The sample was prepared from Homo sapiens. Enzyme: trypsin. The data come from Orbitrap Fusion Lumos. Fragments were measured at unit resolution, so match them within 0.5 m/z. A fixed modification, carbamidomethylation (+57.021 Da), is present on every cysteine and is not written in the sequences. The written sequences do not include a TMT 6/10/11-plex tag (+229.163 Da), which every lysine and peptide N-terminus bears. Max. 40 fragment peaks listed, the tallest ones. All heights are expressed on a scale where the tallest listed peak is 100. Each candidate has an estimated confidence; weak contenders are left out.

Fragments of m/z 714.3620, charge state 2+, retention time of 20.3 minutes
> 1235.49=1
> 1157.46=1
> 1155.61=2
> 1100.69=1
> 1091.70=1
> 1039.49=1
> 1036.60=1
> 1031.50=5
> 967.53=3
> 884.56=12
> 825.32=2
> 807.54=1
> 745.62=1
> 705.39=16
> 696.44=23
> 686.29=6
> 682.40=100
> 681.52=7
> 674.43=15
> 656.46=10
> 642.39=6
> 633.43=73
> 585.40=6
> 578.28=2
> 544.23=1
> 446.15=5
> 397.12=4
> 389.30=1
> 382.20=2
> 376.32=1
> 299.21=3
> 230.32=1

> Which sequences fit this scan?
1. S(ph)M(ox)PTTPVLTR, probability 99%

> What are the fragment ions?
y_3 at 389.30, b_1 at 397.12, b_2-H3PO4 at 446.15, y_5 at 585.40, y_6 at 686.29, p-H2O++ at 705.39, b_5-H2O at 825.32, y_8 at 884.56, y_9 at 1031.50, b_7 at 1039.49, b_9-H3PO4 at 1155.61

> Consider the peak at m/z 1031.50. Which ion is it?
You are looking at y_9 at m/z 1031.50, which corresponds to the last 9 residues (MPTTPVLTR), charge 1+.